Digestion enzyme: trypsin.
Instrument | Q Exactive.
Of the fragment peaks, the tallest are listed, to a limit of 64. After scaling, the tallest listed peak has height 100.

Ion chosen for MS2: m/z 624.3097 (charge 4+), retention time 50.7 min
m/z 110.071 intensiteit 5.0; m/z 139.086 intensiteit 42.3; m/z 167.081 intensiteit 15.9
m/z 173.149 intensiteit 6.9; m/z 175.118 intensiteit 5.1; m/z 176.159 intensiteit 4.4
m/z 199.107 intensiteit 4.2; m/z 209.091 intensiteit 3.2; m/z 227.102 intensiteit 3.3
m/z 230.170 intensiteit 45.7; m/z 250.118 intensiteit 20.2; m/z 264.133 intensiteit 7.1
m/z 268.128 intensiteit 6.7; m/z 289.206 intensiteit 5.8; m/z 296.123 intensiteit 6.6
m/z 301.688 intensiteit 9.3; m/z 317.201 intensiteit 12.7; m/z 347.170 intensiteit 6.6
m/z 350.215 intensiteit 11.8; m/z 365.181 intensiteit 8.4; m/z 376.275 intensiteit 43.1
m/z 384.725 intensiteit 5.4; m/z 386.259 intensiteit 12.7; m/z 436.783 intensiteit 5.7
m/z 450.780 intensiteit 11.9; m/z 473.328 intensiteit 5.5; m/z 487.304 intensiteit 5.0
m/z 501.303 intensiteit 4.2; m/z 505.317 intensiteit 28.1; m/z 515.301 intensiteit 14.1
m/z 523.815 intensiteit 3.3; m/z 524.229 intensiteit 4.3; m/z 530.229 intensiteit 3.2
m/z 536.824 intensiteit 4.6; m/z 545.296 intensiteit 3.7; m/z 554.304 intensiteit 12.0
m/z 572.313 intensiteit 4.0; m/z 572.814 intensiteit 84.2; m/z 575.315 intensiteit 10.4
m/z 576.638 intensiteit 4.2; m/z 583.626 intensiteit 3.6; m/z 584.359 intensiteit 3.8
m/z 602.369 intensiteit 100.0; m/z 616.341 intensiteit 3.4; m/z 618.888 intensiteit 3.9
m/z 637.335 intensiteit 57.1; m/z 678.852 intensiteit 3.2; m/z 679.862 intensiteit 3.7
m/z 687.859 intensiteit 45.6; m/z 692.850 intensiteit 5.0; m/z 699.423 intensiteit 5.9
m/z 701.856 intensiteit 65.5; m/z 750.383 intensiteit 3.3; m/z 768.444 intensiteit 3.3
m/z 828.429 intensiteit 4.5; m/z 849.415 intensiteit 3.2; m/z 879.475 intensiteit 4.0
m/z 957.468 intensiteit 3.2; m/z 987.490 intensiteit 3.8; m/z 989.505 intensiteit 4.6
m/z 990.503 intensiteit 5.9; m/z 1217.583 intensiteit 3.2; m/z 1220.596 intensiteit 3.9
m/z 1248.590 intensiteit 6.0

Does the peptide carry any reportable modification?
Yes, specifically a TMT 6/10/11-plex tag on the N-terminus, a TMT 6/10/11-plex tag on K3, phosphorylation on S11 and a TMT 6/10/11-plex tag on K15.

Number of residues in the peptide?
It contains 15 residues.

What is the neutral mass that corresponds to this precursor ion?
With 1.00728 as the proton mass, (m/z − 1.00728) × 4 = 2493.210 Da.

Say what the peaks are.
y1 = 376.275, y2 = 505.317, y3 = 602.369, y3²⁺ = 301.688, y4 = 699.423, y4²⁺ = 350.215, b1 = 317.201, b3²⁺ = 386.259, b4²⁺ = 450.780, b5²⁺ = 515.301, b6²⁺ = 572.814, b7²⁺ = 637.335, b8²⁺ = 701.856, b9²⁺ = 750.383, y2-H2O = 487.304, y3-H2O = 584.359, y5-H3PO4 = 768.444, y5-H3PO4²⁺ = 384.725, b8-H2O²⁺ = 692.850, b11-H3PO4²⁺ = 849.415, a1 = 289.206, internal-EP-CO = 199.107, internal-EP-H2O = 209.091, internal-EP = 227.102, internal-PK(tmt)EED = 828.429, internal-PK(tmt)EEDE = 957.468, whole tag = 230.170

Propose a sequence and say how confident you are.
(tmt)-SPK(tmt)EEDEEPES(ph)PPEK(tmt)
Probability correct: 99%

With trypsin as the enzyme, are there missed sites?
Yes, 1; the enzyme did not cut after K3.

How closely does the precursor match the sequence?
Theory gives m/z 624.3106; the error is then -1.4 ppm.

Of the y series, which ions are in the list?
y1, y2, y3 and y4.

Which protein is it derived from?
Nuclear ubiquitous casein and cyclin-dependent kinase substrate 1 (NUCKS1, Q9H1E3), residues 204 to 218.